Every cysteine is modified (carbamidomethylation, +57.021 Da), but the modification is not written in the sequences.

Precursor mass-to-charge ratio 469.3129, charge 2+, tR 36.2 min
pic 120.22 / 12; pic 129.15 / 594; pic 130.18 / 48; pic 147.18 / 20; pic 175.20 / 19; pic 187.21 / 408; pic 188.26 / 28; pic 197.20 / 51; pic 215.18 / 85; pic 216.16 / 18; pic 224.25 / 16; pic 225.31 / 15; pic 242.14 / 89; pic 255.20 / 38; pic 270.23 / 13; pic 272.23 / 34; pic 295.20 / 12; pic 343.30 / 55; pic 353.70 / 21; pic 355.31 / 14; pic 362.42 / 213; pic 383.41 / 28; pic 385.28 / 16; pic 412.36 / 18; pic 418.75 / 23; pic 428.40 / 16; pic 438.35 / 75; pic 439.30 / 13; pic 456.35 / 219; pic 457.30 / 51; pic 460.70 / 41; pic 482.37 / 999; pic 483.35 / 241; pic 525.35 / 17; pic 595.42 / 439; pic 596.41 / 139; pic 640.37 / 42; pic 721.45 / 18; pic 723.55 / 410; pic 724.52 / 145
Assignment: TLKLPLPR (tentative, 60%)
Measured neutral mass: 936.611 Da
Peak assignments: nothing assigned

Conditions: Sample details: run type: standard. Fragmentation mode: HCD. Material: synthetic peptides.